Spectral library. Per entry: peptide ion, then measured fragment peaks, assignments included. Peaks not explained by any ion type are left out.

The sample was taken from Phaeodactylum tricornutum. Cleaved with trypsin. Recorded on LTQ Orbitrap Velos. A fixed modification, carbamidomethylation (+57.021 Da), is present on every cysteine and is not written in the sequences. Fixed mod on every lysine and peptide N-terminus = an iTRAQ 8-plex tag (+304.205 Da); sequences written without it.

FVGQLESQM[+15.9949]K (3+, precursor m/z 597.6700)
(102.055, 7) = immonium E,(305.211, 11) = intact tag,(363.709, 8) = y3++
(407.224, 21) = y4++,(451.316, 100) = y1+,(452.277, 11) = b1+
(528.289, 6) = y6++,(534.353, 7) = y2-CH4SO+,(551.349, 23) = b2+
(576.337, 13) = p-CH4SO+++,(591.667, 17) = p-H2O+++,(608.363, 7) = b3+
(709.381, 12) = y3-NH3+,(726.406, 10) = y3+,(813.442, 23) = y4+
(849.510, 21) = b5+,(942.486, 11) = y5+,(978.554, 25) = b6+
Match confidence: confident

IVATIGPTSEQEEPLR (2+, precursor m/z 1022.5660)
(112.087, 4) = immonium R-NH3,(158.092, 4) = y1-NH3+,(175.119, 28) = y1+
(183.149, 4) = internal PL-CO,(211.143, 4) = internal PL,(256.129, 4) = internal GPT
(271.176, 5) = y2-NH3+,(368.229, 20) = y3-NH3+,(385.255, 45) = y3+
(390.298, 20) = a1+,(418.293, 100) = b1+,(489.365, 8) = a2+
(496.284, 3) = y4-H2O+,(514.298, 22) = y4+,(517.361, 35) = b2+
(588.399, 21) = b3+,(643.346, 4) = y5+,(671.435, 15) = b4-H2O+
(689.448, 14) = b4+,(771.398, 16) = y6+,(802.528, 4) = b5+
(859.552, 4) = b6+,(987.477, 6) = y8+,(1088.512, 4) = y9+
(1185.575, 17) = y10+,(1225.570, 5) = y11-NH3+,(1242.597, 45) = y11+
(1355.680, 16) = y12+,(1456.730, 19) = y13+,(1527.760, 31) = y14+
(1608.804, 4) = y15-H2O+,(1626.834, 37) = y15+,(1739.914, 24) = b14-NH3+
Match confidence: confident

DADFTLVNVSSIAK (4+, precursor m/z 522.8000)
(261.681, 7) = y2++,(305.210, 24) = intact tag,(451.315, 100) = y1+
(606.299, 33) = b3+,(635.436, 7) = y3+,(753.367, 18) = b4+
(809.504, 18) = y5+,(854.414, 13) = b5+,(967.506, 15) = b6+
(1066.563, 8) = b7+
Match confidence: confident

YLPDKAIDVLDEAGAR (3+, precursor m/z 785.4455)
(136.076, 29) = immonium Y,(175.118, 33) = y1+,(300.155, 21) = internal AID
(305.210, 68) = intact tag,(357.178, 33) = y7-H2O++,(374.215, 24) = y4+
(468.273, 100) = b1+,(503.258, 49) = y5+,(581.353, 65) = b2+
(648.888, 20) = b6++,(731.365, 18) = y7+,(762.945, 36) = b8++
(781.445, 62) = y12++,(793.437, 21) = b4+,(830.432, 41) = y8+
(887.484, 91) = y14++,(944.026, 35) = y15++,(944.525, 48) = internal PDKAID
(945.458, 33) = y9+
Match confidence: confident

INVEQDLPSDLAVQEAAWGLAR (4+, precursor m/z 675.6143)
(101.071, 14) = immonium Q,(102.055, 19) = immonium E,(159.092, 20) = immonium W
(175.119, 8) = y1+,(185.091, 5) = internal PS,(228.134, 8) = internal VQ
(229.117, 5) = internal VE,(240.097, 7) = internal EQ-H2O,(244.092, 21) = internal QD
(246.156, 10) = y2+,(258.108, 13) = internal EQ,(282.108, 11) = internal PSD-H2O
(293.160, 7) = y5-NH3++,(300.119, 49) = internal PSD,(305.211, 8) = intact tag
(355.125, 10) = internal EQD-H2O,(357.176, 11) = internal VEQ,(359.240, 5) = y3+
(373.135, 11) = internal EQD,(413.203, 21) = internal DLPS,(416.261, 53) = y4+
(418.295, 41) = b1+,(484.240, 38) = internal PSDLA,(492.257, 8) = y9-H2O++
(492.758, 9) = y9-H2O++ iso1,(532.337, 63) = b2+,(583.309, 21) = internal PSDLAV
(602.341, 57) = y5+,(631.406, 61) = b3+,(673.377, 42) = y6+
(744.415, 51) = y7+,(760.450, 45) = b4+,(792.412, 31) = y15++
(792.913, 35) = y15++ iso1,(873.456, 47) = y8+,(888.505, 8) = b5+
(983.504, 5) = y9-H2O+,(984.496, 7) = y9-NH3+,(986.505, 6) = b6-NH3+
(1001.514, 55) = y9+,(1003.532, 100) = b6+,(1100.584, 28) = y10+
(1116.617, 64) = b7+,(1171.624, 21) = y11+,(1583.819, 5) = y15+
Match confidence: confident